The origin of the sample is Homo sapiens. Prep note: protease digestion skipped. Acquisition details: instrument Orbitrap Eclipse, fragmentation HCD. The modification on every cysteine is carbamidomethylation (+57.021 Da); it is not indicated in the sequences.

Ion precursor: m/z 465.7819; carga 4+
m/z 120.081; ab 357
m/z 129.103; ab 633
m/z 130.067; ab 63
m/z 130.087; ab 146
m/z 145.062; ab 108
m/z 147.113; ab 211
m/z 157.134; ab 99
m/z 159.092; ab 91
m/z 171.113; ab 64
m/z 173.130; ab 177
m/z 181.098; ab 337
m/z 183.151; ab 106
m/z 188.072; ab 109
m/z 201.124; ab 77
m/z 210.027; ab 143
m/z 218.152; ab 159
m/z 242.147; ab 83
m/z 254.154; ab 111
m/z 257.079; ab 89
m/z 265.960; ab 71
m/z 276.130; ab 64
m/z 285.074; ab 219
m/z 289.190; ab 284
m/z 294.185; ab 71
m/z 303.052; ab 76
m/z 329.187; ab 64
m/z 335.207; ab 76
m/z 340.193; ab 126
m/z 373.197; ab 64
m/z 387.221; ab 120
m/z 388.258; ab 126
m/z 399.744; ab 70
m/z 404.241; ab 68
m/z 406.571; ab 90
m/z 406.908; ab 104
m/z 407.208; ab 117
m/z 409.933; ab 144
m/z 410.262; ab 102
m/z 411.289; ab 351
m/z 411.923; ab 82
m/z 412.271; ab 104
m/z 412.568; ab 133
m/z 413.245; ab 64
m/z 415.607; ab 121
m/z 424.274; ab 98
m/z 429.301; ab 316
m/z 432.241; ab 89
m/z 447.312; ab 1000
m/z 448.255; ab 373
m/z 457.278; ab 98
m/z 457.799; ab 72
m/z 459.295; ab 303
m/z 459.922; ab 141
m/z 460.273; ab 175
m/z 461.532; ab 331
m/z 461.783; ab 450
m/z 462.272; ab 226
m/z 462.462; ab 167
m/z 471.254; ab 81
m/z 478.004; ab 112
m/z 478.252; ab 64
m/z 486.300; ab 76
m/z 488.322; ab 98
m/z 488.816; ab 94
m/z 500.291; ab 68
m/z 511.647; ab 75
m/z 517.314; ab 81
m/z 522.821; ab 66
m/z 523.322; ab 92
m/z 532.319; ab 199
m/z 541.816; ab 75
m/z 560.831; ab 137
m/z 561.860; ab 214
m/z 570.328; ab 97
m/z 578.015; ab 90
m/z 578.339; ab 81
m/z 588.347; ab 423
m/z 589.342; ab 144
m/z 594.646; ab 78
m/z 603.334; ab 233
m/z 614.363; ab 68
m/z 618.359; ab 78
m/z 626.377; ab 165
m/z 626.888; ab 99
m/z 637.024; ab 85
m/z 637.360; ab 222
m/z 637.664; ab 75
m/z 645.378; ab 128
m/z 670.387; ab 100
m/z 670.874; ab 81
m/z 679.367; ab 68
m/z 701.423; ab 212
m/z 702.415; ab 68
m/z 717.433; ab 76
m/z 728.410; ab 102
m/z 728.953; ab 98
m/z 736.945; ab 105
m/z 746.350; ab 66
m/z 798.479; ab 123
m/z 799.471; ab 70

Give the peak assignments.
{"147.113": "y1+ +K", "218.152": "y2+ +A", "289.190": "y3+ +A", "388.258": "y4+ +V", "459.295": "y5+ +A", "701.423": "y7+ +LE", "798.479": "y8+ +P", "399.744": "y8++", "728.953": "y14++", "486.300": "y14+++", "578.015": "y16+++ +FQ", "517.314": "b4+", "588.347": "b5+ +A", "736.945": "b13++", "129.103": "y1-H2O+", "130.087": "y1-NH3+", "201.124": "y2-NH3+", "570.328": "y6-H2O+", "500.291": "b4-NH3+", "522.821": "b9-H2O++", "523.322": "b9-NH3++", "728.410": "b13-NH3++", "461.532": "p-NH3++++", "413.245": "LEAV internal", "120.081": "immonium F", "461.783": "p-NH3++++ isotope"}

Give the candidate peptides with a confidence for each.
KFQLAKFKAPLEAVAAK
Assignment confidence: 0.99
Competing matches: none

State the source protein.
Secretoglobin family 1D member 1 (SCGB1D1, O95968), residues 43 to 59.

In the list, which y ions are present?
y1, y2, y3, y4, y5, y7, y8, y14 and y16.